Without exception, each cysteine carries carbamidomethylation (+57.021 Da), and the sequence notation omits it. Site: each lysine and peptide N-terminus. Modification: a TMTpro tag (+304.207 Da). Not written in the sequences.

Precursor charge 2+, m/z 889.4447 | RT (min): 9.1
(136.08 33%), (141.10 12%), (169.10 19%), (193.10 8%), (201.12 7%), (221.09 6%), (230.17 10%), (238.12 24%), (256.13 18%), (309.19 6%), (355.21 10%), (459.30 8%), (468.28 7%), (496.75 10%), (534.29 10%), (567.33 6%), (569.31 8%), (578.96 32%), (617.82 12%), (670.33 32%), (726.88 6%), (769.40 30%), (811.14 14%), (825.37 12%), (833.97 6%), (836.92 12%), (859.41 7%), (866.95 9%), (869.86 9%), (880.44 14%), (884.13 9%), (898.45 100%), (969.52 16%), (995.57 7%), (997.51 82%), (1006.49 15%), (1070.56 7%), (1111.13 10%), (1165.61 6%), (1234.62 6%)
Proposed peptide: YSDVEVPASVTGYS
Match probability: 0.90
Chemical formula: C73[13C]7H121N15[15N]2O28 | Error: +0.3 ppm | Intensity explained: 64% | Bonds covered: 6 of 13 | From protein: Alpha-adducin (ADD1, P35611) | Taxon: Homo sapiens
Labelled peaks: {"880.44": "y9", "468.28": "b1", "670.33": "b3", "769.40": "b4", "898.45": "b5", "997.51": "b6", "1165.61": "b8", "1234.62": "b9-H2O", "969.52": "a6", "141.10": "int. PA-CO", "169.10": "int. PA", "193.10": "int. GY-CO", "201.12": "int. VT", "221.09": "int. GY", "238.12": "int. PAS-H2O", "256.13": "int. PAS", "136.08": "Y immonium"}

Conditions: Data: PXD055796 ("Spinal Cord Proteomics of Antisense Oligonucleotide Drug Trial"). This one is from Homo sapiens. Recorded for this sample: run type: fraction series; material: spinal cord tissue; extract: high-pH reversed-phase peptide fraction; fraction: 55. Peptides were generated by digestion with trypsin. Fragmentation: HCD; instrument: Orbitrap Astral.